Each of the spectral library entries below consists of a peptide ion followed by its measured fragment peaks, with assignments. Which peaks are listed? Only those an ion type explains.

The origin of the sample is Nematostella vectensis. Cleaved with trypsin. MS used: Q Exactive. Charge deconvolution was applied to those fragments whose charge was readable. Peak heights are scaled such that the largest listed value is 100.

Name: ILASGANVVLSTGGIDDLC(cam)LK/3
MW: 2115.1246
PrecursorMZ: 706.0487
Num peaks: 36
147.113 10 y1
159.076 5 AS internal
173.128 6 LS-CO internal
183.113 5 LS-H2O internal
185.165 5 VL-CO internal
199.180 66 a2
201.123 8 LS internal
213.159 5 VL internal
216.098 6 ASG internal
227.175 49 b2
228.134 6 GGI internal
260.196 9 y2
274.121 5 LC(cam) internal
298.212 7 b3
342.178 5 GANV internal
420.228 28 y3
533.313 28 y4
610.320 9 b7-NH3
627.345 26 b7
648.341 29 y5
708.403 8 b8-H2O
709.389 16 b8-NH3
726.416 67 b8
763.365 68 y6
807.469 5 b9-H2O
808.465 9 b9-NH3
825.485 47 b9
876.451 16 y7
933.472 56 y8
990.491 100 y9
1073.536 6 y10-H2O
1091.539 36 y10
1160.563 6 y11-H2O
1178.571 58 y11
1291.652 36 y12
1390.726 9 y13
Assignment confidence: 99%